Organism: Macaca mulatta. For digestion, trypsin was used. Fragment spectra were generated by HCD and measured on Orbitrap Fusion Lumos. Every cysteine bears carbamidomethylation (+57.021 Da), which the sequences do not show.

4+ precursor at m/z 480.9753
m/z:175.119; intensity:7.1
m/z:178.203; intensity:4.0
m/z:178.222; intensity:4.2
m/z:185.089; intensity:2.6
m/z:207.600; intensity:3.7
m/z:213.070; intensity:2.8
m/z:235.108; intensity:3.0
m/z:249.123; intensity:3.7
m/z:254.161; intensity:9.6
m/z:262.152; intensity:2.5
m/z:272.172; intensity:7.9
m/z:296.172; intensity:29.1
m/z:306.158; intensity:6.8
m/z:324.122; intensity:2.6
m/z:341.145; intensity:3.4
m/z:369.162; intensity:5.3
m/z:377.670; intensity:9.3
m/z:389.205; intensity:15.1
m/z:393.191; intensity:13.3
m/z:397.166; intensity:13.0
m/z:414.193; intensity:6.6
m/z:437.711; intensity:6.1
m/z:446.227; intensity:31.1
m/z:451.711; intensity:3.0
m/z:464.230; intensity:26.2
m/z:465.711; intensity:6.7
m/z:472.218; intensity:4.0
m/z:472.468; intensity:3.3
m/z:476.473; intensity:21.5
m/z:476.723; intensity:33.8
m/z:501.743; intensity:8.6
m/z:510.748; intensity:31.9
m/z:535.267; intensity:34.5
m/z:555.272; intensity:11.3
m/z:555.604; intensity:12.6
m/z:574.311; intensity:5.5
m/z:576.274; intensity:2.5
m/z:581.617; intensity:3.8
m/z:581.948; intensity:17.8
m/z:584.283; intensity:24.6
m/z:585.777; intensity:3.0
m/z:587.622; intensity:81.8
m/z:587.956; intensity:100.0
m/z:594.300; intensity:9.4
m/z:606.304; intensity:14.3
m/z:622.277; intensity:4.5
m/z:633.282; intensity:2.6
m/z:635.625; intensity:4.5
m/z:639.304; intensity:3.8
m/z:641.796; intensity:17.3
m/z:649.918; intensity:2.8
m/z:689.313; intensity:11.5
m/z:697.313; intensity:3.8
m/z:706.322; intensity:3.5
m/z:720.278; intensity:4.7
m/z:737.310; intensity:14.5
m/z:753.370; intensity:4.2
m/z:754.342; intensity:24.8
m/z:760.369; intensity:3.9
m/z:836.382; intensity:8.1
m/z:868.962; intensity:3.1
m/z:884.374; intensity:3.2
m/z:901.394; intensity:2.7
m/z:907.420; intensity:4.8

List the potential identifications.
CPRPQDFENGEYRPR - 99%

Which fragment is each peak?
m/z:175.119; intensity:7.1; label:y_1
m/z:178.203; intensity:4.0; label:?
m/z:178.222; intensity:4.2; label:?
m/z:185.089; intensity:2.6; label:?
m/z:207.600; intensity:3.7; label:b_3 2+
m/z:213.070; intensity:2.8; label:?
m/z:235.108; intensity:3.0; label:?
m/z:249.123; intensity:3.7; label:?
m/z:254.161; intensity:9.6; label:y_2-H2O
m/z:262.152; intensity:2.5; label:?
m/z:272.172; intensity:7.9; label:y_2
m/z:296.172; intensity:29.1; label:y_4 2+
m/z:306.158; intensity:6.8; label:?
m/z:324.122; intensity:2.6; label:?
m/z:341.145; intensity:3.4; label:int PQD
m/z:369.162; intensity:5.3; label:?
m/z:377.670; intensity:9.3; label:b_6 2+
m/z:389.205; intensity:15.1; label:y_6 2+
m/z:393.191; intensity:13.3; label:?
m/z:397.166; intensity:13.0; label:b_3-NH3
m/z:414.193; intensity:6.6; label:b_3
m/z:437.711; intensity:6.1; label:y_7-NH3 2+
m/z:446.227; intensity:31.1; label:y_7 2+
m/z:451.711; intensity:3.0; label:?
m/z:464.230; intensity:26.2; label:?
m/z:465.711; intensity:6.7; label:?
m/z:472.218; intensity:4.0; label:?
m/z:472.468; intensity:3.3; label:?
m/z:476.473; intensity:21.5; label:parent-H2O 4+
m/z:476.723; intensity:33.8; label:parent-NH3 4+
m/z:501.743; intensity:8.6; label:y_8-H2O 2+
m/z:510.748; intensity:31.9; label:y_8 2+
m/z:535.267; intensity:34.5; label:?
m/z:555.272; intensity:11.3; label:y_13 3+
m/z:555.604; intensity:12.6; label:y_13 3+ iso1
m/z:574.311; intensity:5.5; label:y_4-NH3
m/z:576.274; intensity:2.5; label:?
m/z:581.617; intensity:3.8; label:?
m/z:581.948; intensity:17.8; label:?
m/z:584.283; intensity:24.6; label:y_9 2+
m/z:585.777; intensity:3.0; label:?
m/z:587.622; intensity:81.8; label:y_14 3+
m/z:587.956; intensity:100.0; label:y_14 3+ iso1
m/z:594.300; intensity:9.4; label:int PRPQD
m/z:606.304; intensity:14.3; label:?
m/z:622.277; intensity:4.5; label:b_5-NH3
m/z:633.282; intensity:2.6; label:y_10-NH3 2+
m/z:635.625; intensity:4.5; label:?
m/z:639.304; intensity:3.8; label:b_5
m/z:641.796; intensity:17.3; label:y_10 2+
m/z:649.918; intensity:2.8; label:?
m/z:689.313; intensity:11.5; label:?
m/z:697.313; intensity:3.8; label:y_11-NH3 2+
m/z:706.322; intensity:3.5; label:?
m/z:720.278; intensity:4.7; label:?
m/z:737.310; intensity:14.5; label:b_6-NH3
m/z:753.370; intensity:4.2; label:?
m/z:754.342; intensity:24.8; label:?
m/z:760.369; intensity:3.9; label:y_6-NH3
m/z:836.382; intensity:8.1; label:?
m/z:868.962; intensity:3.1; label:?
m/z:884.374; intensity:3.2; label:b_7-NH3
m/z:901.394; intensity:2.7; label:b_7
m/z:907.420; intensity:4.8; label:?

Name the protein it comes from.
Complement C2 (C2, F6YJW2), residues 605 to 619; number of other genes with the same peptide: 1.

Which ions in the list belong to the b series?
b3, b5, b6 and b7.

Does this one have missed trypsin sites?
Zero missed sites.